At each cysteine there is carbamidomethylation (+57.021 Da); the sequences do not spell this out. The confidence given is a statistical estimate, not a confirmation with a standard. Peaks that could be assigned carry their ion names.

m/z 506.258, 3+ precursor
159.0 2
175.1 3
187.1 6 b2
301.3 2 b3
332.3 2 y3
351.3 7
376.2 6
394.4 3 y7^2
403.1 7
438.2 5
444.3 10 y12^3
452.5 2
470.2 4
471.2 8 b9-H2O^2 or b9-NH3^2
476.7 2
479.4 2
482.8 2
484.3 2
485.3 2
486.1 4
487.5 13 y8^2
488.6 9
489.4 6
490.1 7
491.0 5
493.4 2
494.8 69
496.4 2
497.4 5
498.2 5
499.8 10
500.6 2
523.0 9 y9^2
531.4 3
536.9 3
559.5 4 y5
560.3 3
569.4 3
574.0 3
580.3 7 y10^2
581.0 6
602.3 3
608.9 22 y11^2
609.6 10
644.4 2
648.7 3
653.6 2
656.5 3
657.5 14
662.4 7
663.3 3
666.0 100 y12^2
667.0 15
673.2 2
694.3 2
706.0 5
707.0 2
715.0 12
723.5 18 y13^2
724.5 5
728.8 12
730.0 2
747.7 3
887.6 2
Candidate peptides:
1. ADNGDAWVEVKGQK - near certain, 99%
PTMs: none | Calculated monoisotopic mass: 1515.7318 Da | Cleavages seen: 9 of 13 | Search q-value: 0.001 | Precursor neutral mass: 1515.752 Da | Residues the ladder does not order: V8-E9, V10-K11, G12-K14

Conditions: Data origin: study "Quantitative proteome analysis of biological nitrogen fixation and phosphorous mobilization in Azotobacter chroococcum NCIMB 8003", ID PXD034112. Recorded for this sample: organism: Azotobacter chroococcum; strain: NCIMB 8003; material: cells. Proteins were cut into peptides with trypsin. Instrument = Orbitrap Fusion; fragmentation = CID. The fragment scans are low resolution (about ±0.5 m/z).